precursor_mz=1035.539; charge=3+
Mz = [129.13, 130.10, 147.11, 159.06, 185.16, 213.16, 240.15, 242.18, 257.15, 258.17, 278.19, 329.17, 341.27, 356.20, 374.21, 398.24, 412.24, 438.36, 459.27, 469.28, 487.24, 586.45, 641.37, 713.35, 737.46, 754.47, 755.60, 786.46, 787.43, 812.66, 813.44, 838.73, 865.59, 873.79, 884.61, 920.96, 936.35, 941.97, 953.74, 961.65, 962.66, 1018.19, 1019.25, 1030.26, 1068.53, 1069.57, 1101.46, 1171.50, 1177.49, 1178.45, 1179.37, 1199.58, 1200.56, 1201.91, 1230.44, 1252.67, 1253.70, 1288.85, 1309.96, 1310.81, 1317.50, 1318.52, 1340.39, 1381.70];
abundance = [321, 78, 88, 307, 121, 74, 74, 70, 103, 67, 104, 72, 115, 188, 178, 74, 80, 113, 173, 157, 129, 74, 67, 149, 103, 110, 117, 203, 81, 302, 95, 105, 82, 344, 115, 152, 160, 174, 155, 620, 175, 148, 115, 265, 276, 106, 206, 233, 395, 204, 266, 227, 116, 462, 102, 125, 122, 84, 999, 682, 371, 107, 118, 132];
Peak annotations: 129.13 -> y1-18, 147.11 -> y1, 159.06 -> b2, 213.16 -> b3-17, 257.15 -> y2-18, 356.20 -> b5-18, 374.21 -> b5, 438.36 -> y3, 459.27 -> a6, 469.28 -> b6-18, 487.24 -> b6, 737.46 -> y6, 755.60 -> y13^2, 873.79 -> y23^3, 884.61 -> b9, 953.74 -> y17^2 or b19-18^2, 1068.53 -> y9, 1069.57 -> y9 iso1, 1199.58 -> b12, 1200.56 -> b12 iso1, 1252.67 -> y11, 1253.70 -> y11 iso1, 1309.96 -> y23^2, 1381.70 -> y12
Leading candidate: SAASGIPYHSEVPVSLKEAICEVALDYKK, 99%
Modified residues: none; Elemental formula: C139H222N34O44S; Calculated mass: 3103.5900 Da; Share of listed intensity explained: 40%; Cleavages seen: 12 of 28; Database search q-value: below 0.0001; Protein match: Spectrin beta chain, non-erythrocytic 1 (Sptbn1, Q62261); Position in protein: 2241-2269; Measured neutral mass: 3103.595 Da

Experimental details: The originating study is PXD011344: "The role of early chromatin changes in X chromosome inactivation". Sample from Mus musculus. The digesting enzyme was trypsin. Instrument: Orbitrap Fusion, HCD. MS2 resolution: low (0.5 m/z tolerance).